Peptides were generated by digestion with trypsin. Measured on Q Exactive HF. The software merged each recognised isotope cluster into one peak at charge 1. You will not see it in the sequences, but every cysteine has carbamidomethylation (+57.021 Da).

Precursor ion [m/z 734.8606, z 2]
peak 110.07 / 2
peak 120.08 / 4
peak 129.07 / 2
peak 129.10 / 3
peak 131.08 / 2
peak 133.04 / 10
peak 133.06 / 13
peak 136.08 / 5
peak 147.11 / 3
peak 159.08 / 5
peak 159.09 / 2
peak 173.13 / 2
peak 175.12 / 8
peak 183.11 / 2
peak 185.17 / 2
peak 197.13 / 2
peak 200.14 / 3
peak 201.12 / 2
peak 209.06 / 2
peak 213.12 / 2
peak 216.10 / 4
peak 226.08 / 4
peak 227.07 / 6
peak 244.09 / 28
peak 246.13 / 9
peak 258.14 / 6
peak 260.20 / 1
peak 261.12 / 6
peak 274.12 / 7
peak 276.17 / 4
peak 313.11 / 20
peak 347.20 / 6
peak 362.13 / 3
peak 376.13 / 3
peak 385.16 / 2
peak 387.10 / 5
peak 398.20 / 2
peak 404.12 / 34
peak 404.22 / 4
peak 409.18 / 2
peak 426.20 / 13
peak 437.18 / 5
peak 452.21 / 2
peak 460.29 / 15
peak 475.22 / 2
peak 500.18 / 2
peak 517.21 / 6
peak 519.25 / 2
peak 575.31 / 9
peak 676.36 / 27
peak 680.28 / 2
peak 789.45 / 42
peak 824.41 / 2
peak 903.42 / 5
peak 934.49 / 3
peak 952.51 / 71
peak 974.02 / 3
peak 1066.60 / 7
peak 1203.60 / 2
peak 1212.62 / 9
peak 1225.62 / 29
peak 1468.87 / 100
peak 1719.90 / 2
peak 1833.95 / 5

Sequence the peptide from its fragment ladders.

The precursor sits at m/z 734.8606 with charge 2+, so the neutral mass is 1467.707 Da.

We read the y series from the C-terminus, starting from water plus a proton (19.018):
y1 175.12: +156.10 = R
y2 276.17: +101.05 = T
y3 347.20: +71.03 = A
y4 460.29: +113.09 = L/I
y5 575.31: +115.02 = D
y6 676.36: +101.05 = T
y7 789.45: +113.09 = L/I
y8 952.51: +163.06 = Y
y10 1225.62: +273.11 = maybe C(+57.02) + L/I, or S + W; order not shown
From the last y ion up to MH+: 243.09 = maybe D + Q, or E + N, or G + W; order not shown

b ions in order from the N-terminus, measured from a proton (1.007):
b2 244.09: +243.08 = maybe D + Q, or E + N, or G + W; order not shown
b3 404.12: +160.03 = C(+57.02)
b4 517.21: +113.09 = L/I
b5 680.28: +163.07 = Y

That gives <gap 243.08>CLYLTDLATR; these steps do not settle the rest. L = Leu or Ile.

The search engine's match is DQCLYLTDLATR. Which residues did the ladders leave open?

243.08: DQ, 243.086 by calculation
The peptide's calculated mass is 1467.703 Da.

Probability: 0.99
Peaks accounted for:
imm(C(cam))	133.04
imm(Y)	136.08
y1	175.12
a2	216.10
b2-H2O	226.08
b2-NH3	227.07
b2	244.09
CL-CO internal	246.13
CL internal	274.12
y2	276.17
y3	347.20
a3	376.13
b3-NH3	387.10
b3	404.12
CLY internal	437.18
y4	460.29
b4-NH3	500.18
b4	517.21
y5	575.31
y6	676.36
b5	680.28
y7	789.45
y8-H2O	934.49
y8	952.51
y10	1225.62